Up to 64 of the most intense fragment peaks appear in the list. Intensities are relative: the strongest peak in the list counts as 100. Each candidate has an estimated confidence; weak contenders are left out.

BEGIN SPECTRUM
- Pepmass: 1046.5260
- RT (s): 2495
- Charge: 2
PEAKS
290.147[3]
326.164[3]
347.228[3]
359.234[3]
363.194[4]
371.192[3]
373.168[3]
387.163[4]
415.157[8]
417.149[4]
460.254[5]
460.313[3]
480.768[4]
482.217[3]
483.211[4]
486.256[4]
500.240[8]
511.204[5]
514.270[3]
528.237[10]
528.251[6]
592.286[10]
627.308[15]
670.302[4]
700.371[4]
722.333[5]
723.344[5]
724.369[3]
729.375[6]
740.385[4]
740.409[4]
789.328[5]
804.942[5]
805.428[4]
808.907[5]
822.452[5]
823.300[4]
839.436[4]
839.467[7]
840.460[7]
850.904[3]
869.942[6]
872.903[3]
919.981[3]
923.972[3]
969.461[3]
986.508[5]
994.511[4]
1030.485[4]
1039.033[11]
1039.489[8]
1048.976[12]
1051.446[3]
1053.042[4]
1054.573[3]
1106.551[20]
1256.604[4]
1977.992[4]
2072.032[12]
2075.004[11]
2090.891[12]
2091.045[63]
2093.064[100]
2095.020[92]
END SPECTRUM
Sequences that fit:
#1 NGDQIVLVM(ox)PSDVTFAVDR [secure, 99%]
PTMs: oxidation on M9
Monoisotopic mass: 2091.0307 Da
Precursor error: +3.2 ppm
Explained intensity: 16%
Bonds covered: 9 of 18
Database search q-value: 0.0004
From protein: Outer membrane protein (CCNA_00201, A0A0H3C5D4)
Protein's organism: Caulobacter vibrioides
Neutral mass: 2091.037 Da
Stretches of unproven order: G2-Q4, P10-F15, A16-V17, D18-R19
Peaks accounted for: 290.15 y2, 460.25 y4, 1106.55 y10, 839.44 y15^2, 1977.99 y18, 415.16 b4, 528.24 b5, 627.31 b6, 740.39 b7, 839.47 b8, 986.51 b9, 724.37 y13-H2O^2, 969.46 b9-NH3, 387.16 a4

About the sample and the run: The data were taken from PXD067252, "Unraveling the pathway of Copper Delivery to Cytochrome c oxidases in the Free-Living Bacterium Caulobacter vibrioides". Biological source: Caulobacter vibrioides NA1000. Sample details: strain: NA1000; material: whole cells. Digestion enzyme: trypsin. Source instrument: timsTOF Pro.